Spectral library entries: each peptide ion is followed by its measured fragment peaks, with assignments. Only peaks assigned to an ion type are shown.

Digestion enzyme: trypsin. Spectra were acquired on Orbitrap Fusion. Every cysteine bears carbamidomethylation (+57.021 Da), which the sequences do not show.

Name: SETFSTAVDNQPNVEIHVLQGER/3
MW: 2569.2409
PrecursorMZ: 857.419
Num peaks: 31
189.086 23 a2
212.102 5 internal PN
217.081 48 b2
221.128 24 internal TF-CO
229.117 8 internal VE
249.122 6 internal TF
300.118 40 b3-H2O
311.171 13 internal PNV
318.126 31 b3
358.135 8 internal DNQ
361.182 7 y3
440.215 6 internal PNVE
447.184 6 b4-H2O
465.200 6 b4
489.241 21 y4
602.323 43 y5
695.874 42 y12^2
701.391 19 y6
706.303 5 b7-H2O
750.893 18 y13-H2O^2
816.913 6 y14^2
838.449 43 y7
874.435 18 y15^2
923.969 15 y16^2
924.470 24 y16^2 M+1
951.532 22 y8
1053.529 7 y19^2
1054.028 17 y19^2 M+1
1080.577 28 y9
1179.651 7 y10
1390.738 100 y12
Reliability: firm